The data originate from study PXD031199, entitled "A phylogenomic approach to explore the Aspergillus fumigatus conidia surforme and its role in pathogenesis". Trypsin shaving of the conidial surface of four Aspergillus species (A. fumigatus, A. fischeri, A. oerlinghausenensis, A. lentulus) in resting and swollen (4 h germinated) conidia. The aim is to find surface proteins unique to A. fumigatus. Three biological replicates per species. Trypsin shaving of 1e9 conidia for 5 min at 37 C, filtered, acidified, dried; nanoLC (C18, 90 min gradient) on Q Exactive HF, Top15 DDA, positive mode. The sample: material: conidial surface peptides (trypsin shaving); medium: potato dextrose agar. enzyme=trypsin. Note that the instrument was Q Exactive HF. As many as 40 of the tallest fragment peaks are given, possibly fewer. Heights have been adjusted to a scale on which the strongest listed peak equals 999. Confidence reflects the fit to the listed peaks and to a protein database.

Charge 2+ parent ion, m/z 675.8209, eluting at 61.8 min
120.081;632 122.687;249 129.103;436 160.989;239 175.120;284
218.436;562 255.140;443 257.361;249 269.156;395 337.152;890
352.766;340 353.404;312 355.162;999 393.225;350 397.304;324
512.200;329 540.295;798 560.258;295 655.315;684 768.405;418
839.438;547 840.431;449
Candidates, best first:
1. [-17.0265]-QDGVEAIDFFAR: 99%
Precursor mass error: +1.5 ppm; Intensity explained: 40%; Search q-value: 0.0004; Observed mass: 1349.627 Da
Identified fragments: {"y4": 540.295, "y5": 655.315, "imm F": 120.081, "y7": 839.438, "y6": 768.405, "y3": 393.225, "b5": 512.200, "y1": 175.120}